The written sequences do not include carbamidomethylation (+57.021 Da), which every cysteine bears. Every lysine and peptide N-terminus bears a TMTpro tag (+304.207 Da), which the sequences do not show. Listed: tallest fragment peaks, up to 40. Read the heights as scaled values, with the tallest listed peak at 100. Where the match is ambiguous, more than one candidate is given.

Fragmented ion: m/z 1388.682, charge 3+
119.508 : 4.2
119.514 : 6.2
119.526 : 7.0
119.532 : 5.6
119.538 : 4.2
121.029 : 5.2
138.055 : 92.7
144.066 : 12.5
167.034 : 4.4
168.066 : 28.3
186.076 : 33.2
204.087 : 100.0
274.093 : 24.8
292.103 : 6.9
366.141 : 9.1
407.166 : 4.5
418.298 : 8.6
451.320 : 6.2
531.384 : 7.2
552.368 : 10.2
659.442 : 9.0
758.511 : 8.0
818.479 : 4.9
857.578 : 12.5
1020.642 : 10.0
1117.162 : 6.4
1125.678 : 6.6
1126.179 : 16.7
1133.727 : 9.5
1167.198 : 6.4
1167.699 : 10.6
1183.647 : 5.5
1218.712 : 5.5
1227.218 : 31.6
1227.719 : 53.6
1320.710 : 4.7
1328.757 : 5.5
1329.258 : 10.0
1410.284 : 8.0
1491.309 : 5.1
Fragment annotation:
mz,ion
451.320,y1
552.368,y2
418.298,b1
531.384,b2
659.442,b3
758.511,b4
857.578,b5
1020.642,b6
1133.727,b7
138.055,HexNAc fragment
144.066,HexNAc fragment
168.066,HexNAc-2H2O
186.076,HexNAc-H2O
204.087,HexNAc
274.093,NeuAc-H2O
292.103,NeuAc
366.141,HexHexNAc
818.479,Y1^3
1125.678,Y0^2
1227.218,Y1^2
1328.757,Y2^2
1126.179,Y0^2 iso1
1227.719,Y1^2 iso1
1329.258,Y2^2 iso1
Leading candidate: LLQVVYLHSNN[+1913.6770]ITK
Confidence: strong
Theoretical neutral mass: 4163.0163 Da; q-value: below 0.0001; From protein: Biglycan (BGN, P21810); Location: 301-314; Taxon: Homo sapiens

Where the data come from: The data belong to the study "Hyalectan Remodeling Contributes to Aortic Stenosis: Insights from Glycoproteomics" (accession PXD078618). This one is from Homo sapiens. The protease used was trypsin. Mass spectrometer: Orbitrap Ascend. Fragmentation method: HCD.